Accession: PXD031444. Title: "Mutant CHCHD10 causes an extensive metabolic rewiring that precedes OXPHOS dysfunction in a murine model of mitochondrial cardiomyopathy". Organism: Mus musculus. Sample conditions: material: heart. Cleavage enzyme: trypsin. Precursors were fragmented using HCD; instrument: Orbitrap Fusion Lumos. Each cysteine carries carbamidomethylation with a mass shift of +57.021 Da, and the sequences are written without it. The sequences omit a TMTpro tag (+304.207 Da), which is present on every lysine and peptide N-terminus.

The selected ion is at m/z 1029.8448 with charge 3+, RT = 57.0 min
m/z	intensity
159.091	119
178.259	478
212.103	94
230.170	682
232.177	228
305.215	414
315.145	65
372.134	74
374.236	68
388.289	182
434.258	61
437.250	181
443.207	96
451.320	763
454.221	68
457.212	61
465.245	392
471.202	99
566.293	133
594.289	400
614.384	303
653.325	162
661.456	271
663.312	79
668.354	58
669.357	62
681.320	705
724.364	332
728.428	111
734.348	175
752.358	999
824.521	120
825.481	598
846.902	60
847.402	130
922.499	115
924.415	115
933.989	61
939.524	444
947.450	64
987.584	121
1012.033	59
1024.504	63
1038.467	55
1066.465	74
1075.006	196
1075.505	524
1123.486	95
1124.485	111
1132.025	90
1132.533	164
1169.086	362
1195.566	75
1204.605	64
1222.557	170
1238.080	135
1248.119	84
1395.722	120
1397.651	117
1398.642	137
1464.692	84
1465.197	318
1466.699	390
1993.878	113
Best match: CESAPGCGVWQRPMIDNPNYK [0.99]
Modifications: only the fixed ones
Formula: C121[13C]14H209N33[15N]4O39S3
Precursor error: +3.4 ppm
Cleavages seen: 13 of 20
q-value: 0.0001
Neutral mass: 3086.513 Da
Order not fixed by the main ion series: P5-C7, W10-R12, P13-D16
Annotation: 451.320 = y(1), 614.384 = y(2), 728.428 = y(3), 825.481 = y(4), 939.524 = y(5), 1395.722 = y(9), 465.245 = b(1), 594.289 = b(2), 681.320 = b(3), 752.358 = b(4), 1066.465 = b(7), 1123.486 = b(8), 1222.557 = b(9), 846.902 = b(12)(2+), 1075.006 = b(16)(2+), 1132.025 = b(17)(2+), 922.499 = y(5)-NH3, 663.312 = b(3)-H2O, 734.348 = b(4)-H2O, 437.250 = a(1), 566.293 = a(2), 653.325 = a(3), 724.364 = a(4), 1038.467 = a(7), 212.103 = int NP, 315.145 = int WQ, 372.134 = int PGCG, 457.212 = int PMID, 471.202 = int PGCGV, 159.091 = imm(W), 305.215 = intact tag, 1124.485 = b(8) 13C, 1132.533 = b(17)(2+) 13C